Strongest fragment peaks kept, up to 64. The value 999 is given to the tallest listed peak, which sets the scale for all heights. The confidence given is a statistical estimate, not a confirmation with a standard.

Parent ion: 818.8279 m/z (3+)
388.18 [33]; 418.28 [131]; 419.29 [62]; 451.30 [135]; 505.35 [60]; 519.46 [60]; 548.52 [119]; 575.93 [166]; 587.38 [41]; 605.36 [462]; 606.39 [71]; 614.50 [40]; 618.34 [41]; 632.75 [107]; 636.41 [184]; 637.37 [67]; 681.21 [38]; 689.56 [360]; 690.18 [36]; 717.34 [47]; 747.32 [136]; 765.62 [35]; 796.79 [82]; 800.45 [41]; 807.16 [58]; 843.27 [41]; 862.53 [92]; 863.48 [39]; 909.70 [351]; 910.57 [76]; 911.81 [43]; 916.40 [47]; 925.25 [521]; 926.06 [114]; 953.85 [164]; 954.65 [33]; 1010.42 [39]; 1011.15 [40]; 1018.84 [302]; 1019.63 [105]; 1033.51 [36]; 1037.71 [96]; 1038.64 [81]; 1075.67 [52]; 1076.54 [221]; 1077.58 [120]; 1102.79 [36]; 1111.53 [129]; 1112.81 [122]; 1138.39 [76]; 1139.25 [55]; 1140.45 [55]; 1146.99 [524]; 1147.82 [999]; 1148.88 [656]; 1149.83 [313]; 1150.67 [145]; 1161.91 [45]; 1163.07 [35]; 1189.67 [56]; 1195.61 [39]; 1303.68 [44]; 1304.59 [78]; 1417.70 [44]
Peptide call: (tmtpro)-ISMPEVDLNLK(tmtpro)GPK(tmtpro) as its M+1 isotope - 0.90
Mods: a TMTpro tag on the N-terminus, a TMTpro tag on K11 and a TMTpro tag on K14
Calculated mass: 2452.4545 Da
Matched intensity: 47%
Bonds covered: 12 of 13
Observed mass: 2453.462 Da (M+1 peak)
Residues the ladder does not order: P4-E5
Assigned peaks: 418.28: b1; 451.30: y1; 505.35: b2; 519.46: y4++; 548.52: y2; 575.93: y5++; 587.38: y3-H2O; 605.36: y3; 606.39: y3 M+1; 618.34: b3-H2O; 636.41: b3; 637.37: b3 M+1; 689.56: y7++; 747.32: y8++; 796.79: y9++; 862.53: b5; 863.48: b5 M+1; 909.70: y11++; 925.25: b11++; 953.85: b12++; 1018.84: y13++; 1037.71: y4; 1076.54: b7; 1077.58: b7 M+1; 1189.67: b8; 1303.68: b9

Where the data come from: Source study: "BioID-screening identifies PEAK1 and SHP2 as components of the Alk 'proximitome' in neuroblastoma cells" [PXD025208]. The sample originates from Homo sapiens. Sample conditions: strain: neuroblastoma cell line expressing inducible ALK-BirA*; material: cells; extract: streptavidin pull-down of biotinylated proteins. The sample was digested using trypsin. Measured on Orbitrap Fusion Lumos (CID). Fragment tolerance: 0.5 m/z.